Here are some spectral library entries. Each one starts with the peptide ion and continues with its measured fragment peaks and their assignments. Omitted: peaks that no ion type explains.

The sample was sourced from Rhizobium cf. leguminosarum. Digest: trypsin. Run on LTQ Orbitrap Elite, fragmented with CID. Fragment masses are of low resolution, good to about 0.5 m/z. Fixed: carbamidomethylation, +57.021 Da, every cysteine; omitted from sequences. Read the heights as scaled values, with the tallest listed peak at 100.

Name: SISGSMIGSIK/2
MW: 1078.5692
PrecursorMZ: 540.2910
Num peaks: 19
172.9 20 a2
200.9 17 b2
287.9 4 b3
347.1 3 y3
404.1 8 y4
405.2 2 y4 iso1
414.2 2 b5-H2O
440.2 10 y9++
499.2 2 y5-H2O
517.2 6 y5
531.3 36 p-H2O++
658.2 3 b7-H2O
735.4 3 y7
792.4 11 y8
793.4 4 y8 iso1
861.4 5 y9-H2O
879.4 100 y9
880.4 26 y9 iso1
933.4 2 b10
Est. probability: 99%